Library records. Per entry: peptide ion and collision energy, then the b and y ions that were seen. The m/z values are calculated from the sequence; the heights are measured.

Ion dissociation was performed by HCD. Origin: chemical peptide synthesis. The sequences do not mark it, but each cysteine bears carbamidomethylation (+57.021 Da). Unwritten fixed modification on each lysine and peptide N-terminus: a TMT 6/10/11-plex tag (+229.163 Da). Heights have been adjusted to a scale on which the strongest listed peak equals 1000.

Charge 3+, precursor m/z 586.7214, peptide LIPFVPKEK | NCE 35
343.254 450 b1; 376.276 70 y1; 456.338 580 b2; 480.318 540 y4^2; 505.318 50 y2; 529.852 110 y5^2; 553.391 10 b3; 603.387 40 y6^2
627.423 20 b7^2; 651.913 1000 y7^2; 691.944 50 b8^2; 700.460 140 b4; 708.455 190 y8^2; 799.528 110 b5; 862.576 20 y3; 959.629 320 y4
1058.697 30 y5; 1205.766 20 y6; 1302.819 80 y7

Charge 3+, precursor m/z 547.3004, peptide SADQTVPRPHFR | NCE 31
175.119 500 y1; 317.202 40 b1; 322.187 60 y2; 388.239 40 b2; 405.230 80 y6^2; 454.764 40 y7^2; 503.266 750 b3; 505.288 70 y8^2
542.801 170 b8^2; 556.299 220 y4; 569.317 1000 y9^2; 591.327 40 b9^2; 626.831 30 y10^2; 631.325 180 b4; 659.857 250 b10^2; 662.349 60 y11^2
712.400 50 y5; 732.373 320 b5; 733.391 430 b11^2; 809.453 40 y6; 831.441 120 b6

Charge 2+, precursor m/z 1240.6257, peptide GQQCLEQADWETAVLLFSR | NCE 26
175.119 150 y1; 262.151 110 y2; 287.192 70 b1; 409.219 190 y3; 415.250 160 b2; 522.303 180 y4; 543.309 200 b3; 635.388 250 y5
703.339 190 b4; 734.456 110 y6; 805.493 80 y7; 816.424 250 b5; 906.541 250 y8; 945.466 440 b6; 1035.583 120 y9; 1073.525 280 b7
1144.562 230 b8; 1221.663 1000 y10; 1259.589 960 b9; 1336.690 210 y11; 1407.727 210 y12; 1445.668 90 b10; 1535.785 230 y13; 1574.711 160 b11
1664.828 150 y14; 1675.758 50 b12; 1746.795 60 b13; 1845.864 120 b14; 1937.943 70 y16; 1958.948 60 b15

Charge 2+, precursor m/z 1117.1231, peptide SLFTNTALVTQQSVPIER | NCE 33
175.119 600 y1; 317.202 600 b1; 430.286 700 b2; 514.298 1000 y4; 577.355 600 b3; 613.367 100 y5; 678.402 300 b4; 700.399 100 y6
792.445 200 b5; 828.457 100 y7; 893.493 200 b6; 956.516 100 y8; 964.530 300 b7; 1057.564 300 y9; 1077.614 300 b8; 1156.632 200 y10
1176.683 300 b9; 1269.716 100 y11; 1340.753 100 y12

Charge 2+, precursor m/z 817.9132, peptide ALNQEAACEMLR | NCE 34
175.119 710 y1; 288.203 100 y2; 301.207 1000 b1; 414.291 520 b2; 419.243 370 y3; 528.334 390 b3; 548.286 90 y4; 656.393 280 b4
708.317 130 y5; 779.354 130 y6; 785.435 690 b5; 850.391 490 y7; 856.473 330 b6; 927.510 350 b7; 979.434 210 y8; 1087.540 90 b8
1107.492 120 y9; 1216.583 210 b9; 1221.535 340 y10; 1334.619 320 y11; 1347.623 100 b10

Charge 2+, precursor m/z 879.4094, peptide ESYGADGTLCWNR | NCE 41
175.119 350 y1; 289.162 70 y2; 359.213 330 b1; 446.245 280 b2; 609.308 130 b3; 635.272 50 y4; 666.330 210 b4; 737.367 170 b5
748.356 60 y5; 852.394 350 b6; 906.425 1000 y7; 909.415 210 b7; 1010.463 280 b8; 1021.452 80 y8; 1123.547 80 b9; 1149.511 130 y10
1312.574 60 y11; 1399.606 100 y12; 1583.700 70 b12

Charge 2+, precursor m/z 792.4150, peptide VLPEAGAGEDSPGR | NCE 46
175.119 350 y1; 232.140 40 y2; 329.193 260 y3; 329.239 1000 b1; 416.225 810 y4; 442.323 300 b2; 531.252 60 y5; 668.418 90 b4
717.316 20 y7; 739.455 20 b5; 788.353 10 y8; 796.477 40 b6; 845.375 30 y9; 916.412 50 y10; 1045.454 10 y11; 1142.507 40 y12
1255.591 10 y13

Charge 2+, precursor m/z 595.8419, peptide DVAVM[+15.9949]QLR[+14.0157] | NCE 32
189.135 1000 y1; 302.219 50 y2; 345.197 700 b1; 430.277 80 y3; 444.266 340 b2; 515.303 560 b3; 577.313 70 y4; 614.371 820 b4
676.381 60 y5; 747.418 140 y6; 761.406 200 b5; 846.487 160 y7; 889.465 260 b6; 1002.549 220 b7

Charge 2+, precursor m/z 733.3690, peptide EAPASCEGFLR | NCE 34
175.119 630 y1; 288.203 60 y2; 359.213 1000 b1; 430.250 670 b2; 435.271 20 y3; 492.293 410 y4; 518.748 40 y9^2; 527.303 40 b3
554.266 10 y10^2; 598.340 140 b4; 621.336 40 y5; 685.372 120 b5; 781.366 30 y6; 845.402 60 b6; 868.398 50 y7; 939.435 40 y8
974.445 90 b7; 1031.467 130 b8; 1036.488 350 y9; 1107.525 230 y10; 1178.535 80 b9; 1291.619 50 b10

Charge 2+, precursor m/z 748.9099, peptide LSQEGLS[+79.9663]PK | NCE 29
343.254 140 b1; 376.276 110 y1; 430.286 60 b2; 473.328 1000 y2; 558.345 60 b3; 640.327 20 y3; 687.387 130 b4; 744.409 60 b5
857.493 60 b6; 1154.566 20 y8

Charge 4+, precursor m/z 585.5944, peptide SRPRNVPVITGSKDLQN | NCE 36
133.061 160 y1; 261.119 40 y2; 346.212 70 b7^3; 379.235 130 b8^3; 416.929 140 b9^3; 420.754 20 b5^2; 450.612 120 b10^3; 469.619 40 b11^3
470.288 40 b6^2; 473.303 20 b2; 498.630 20 b12^3; 518.814 20 b7^2; 568.349 320 b8^2; 617.716 120 b13^3; 624.891 120 b9^2; 656.058 1000 b14^3
675.414 20 b10^2; 693.753 250 b15^3; 703.925 30 b11^2; 736.439 190 b16^3; 747.441 10 b12^2; 990.542 10 y7